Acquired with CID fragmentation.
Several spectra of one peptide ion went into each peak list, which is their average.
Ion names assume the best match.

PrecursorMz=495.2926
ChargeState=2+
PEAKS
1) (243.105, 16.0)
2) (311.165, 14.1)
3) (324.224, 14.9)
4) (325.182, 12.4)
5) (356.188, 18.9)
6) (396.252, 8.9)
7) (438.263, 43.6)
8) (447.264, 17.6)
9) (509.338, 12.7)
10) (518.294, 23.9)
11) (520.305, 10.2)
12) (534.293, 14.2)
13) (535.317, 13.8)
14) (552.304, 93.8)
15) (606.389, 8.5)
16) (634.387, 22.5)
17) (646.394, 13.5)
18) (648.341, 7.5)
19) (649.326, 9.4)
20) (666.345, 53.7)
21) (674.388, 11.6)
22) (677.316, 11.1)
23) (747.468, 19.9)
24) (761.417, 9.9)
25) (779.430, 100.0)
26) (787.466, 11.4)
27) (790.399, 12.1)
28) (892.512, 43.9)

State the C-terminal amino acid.
Serine, i.e. S.

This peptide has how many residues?
Peptide length = 9 residues.

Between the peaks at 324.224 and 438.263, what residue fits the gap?
Taking the difference yields 114.039, in agreement with asparagine (N), residue mass 114.043.

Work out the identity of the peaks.
y2	243.105
y3	356.188
y5	552.304
y6	666.345
y7	779.430
y8	892.512
b3	324.224
b4	438.263
b5	535.317
b6	634.387
b7	747.468
y5-H2O	534.293
y6-H2O	648.341
y6-NH3	649.326
y7-H2O	761.417
b5-NH3	518.294
a6	606.389
int NPV	311.165
int LNP	325.182
int PVLH	447.264

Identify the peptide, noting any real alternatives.
PLLNPVLHS - firm

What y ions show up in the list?
y2, y3, y5, y6, y7 and y8.

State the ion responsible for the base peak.
m/z 779.430 is y7: the last 7 residues (LNPVLHS), charge 1+.